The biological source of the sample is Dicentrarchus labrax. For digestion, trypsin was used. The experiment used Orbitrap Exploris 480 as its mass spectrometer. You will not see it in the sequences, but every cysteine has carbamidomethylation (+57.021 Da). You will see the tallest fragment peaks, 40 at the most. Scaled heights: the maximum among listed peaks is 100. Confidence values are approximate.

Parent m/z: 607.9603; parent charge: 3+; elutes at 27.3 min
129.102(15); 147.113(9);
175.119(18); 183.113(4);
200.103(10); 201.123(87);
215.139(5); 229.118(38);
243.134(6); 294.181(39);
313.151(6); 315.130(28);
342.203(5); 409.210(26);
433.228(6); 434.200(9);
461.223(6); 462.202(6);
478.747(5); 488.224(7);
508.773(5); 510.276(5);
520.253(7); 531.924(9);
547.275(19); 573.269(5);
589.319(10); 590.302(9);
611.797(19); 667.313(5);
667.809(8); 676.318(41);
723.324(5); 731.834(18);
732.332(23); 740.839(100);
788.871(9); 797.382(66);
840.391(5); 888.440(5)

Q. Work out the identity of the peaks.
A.
175.119 → y1
478.747 → y8^2
547.275 → y9^2
611.797 → y10^2
676.318 → y11^2
740.839 → y12^2
797.382 → y13^2
531.924 → y13^3
229.118 → b2
342.203 → b3
840.391 → y7-NH3
667.313 → y11-H2O^2
667.809 → y11-NH3^2
731.834 → y12-H2O^2
732.332 → y12-NH3^2
788.871 → y13-NH3^2
201.123 → a2
215.139 → int IE-CO
243.134 → int IE

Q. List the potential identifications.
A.
1. DLIEEEHVCSAAHRR - 0.99